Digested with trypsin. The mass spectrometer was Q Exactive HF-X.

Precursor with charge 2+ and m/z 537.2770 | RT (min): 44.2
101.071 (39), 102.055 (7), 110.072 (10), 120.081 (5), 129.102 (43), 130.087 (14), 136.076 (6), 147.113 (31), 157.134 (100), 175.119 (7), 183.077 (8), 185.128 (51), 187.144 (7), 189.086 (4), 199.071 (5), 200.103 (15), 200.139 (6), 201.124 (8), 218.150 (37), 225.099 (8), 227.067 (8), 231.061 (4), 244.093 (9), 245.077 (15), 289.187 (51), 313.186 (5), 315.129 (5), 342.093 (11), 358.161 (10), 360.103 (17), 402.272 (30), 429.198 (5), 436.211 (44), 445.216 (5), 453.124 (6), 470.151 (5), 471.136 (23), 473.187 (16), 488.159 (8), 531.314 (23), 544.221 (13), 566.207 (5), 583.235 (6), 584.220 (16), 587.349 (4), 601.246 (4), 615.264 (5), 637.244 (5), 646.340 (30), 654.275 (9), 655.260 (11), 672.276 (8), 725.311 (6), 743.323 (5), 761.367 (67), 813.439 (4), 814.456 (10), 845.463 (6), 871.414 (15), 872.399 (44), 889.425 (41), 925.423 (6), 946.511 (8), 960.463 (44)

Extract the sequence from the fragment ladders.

The 2+ precursor at m/z 537.2770 corresponds to a neutral mass of 1072.539 Da.

y series, read from the C-terminus, starting from water plus a proton (19.018):
y1 147.113: +128.095 = K
y2 218.150: +71.037 = A
y3 289.187: +71.037 = A
y4 402.272: +113.085 = L/I
y5 531.314: +129.042 = E
y6 646.340: +115.026 = D
y7 761.367: +115.027 = D
y8 889.425: +128.058 = Q
y9 960.463: +71.038 = A
Subtract the last y ion from the whole peptide (MH+): 113.08 = L/I

b series, read from the N-terminus, beginning at a proton (1.007):
b2 185.128: +184.121 = possibly A + L/I
b3 313.186: +128.058 = Q

Peptide: LAQDDELAAK | calculated mass: 1072.540 Da. The mass differences alone cannot distinguish L from I.

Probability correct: 0.99
Explained peaks: 101.071 -> imm. Q | 102.055 -> imm. E | 129.102 -> y1-H2O | 130.087 -> y1-NH3 | 147.113 -> y1 | 157.134 -> a2 | 185.128 -> b2 | 200.103 -> int AQ | 200.139 -> y2-H2O | 201.124 -> y2-NH3 | 218.150 -> y2 | 227.067 -> int DE-H2O | 231.061 -> int DD | 244.093 -> int QD | 245.077 -> int DE | 289.187 -> y3 | 313.186 -> b3 | 315.129 -> int AQD | 342.093 -> int DDE-H2O | 358.161 -> int DEL | 360.103 -> int DDE | 402.272 -> y4 | 429.198 -> int DELA | 436.211 -> y8-H2O++ | 445.216 -> y8++ | 473.187 -> int DDEL | 488.159 -> int QDDE | 531.314 -> y5 | 646.340 -> y6 | 654.275 -> b6-H2O | 655.260 -> b6-NH3 | 761.367 -> y7 | 871.414 -> y8-H2O | 872.399 -> y8-NH3 | 889.425 -> y8 | 960.463 -> y9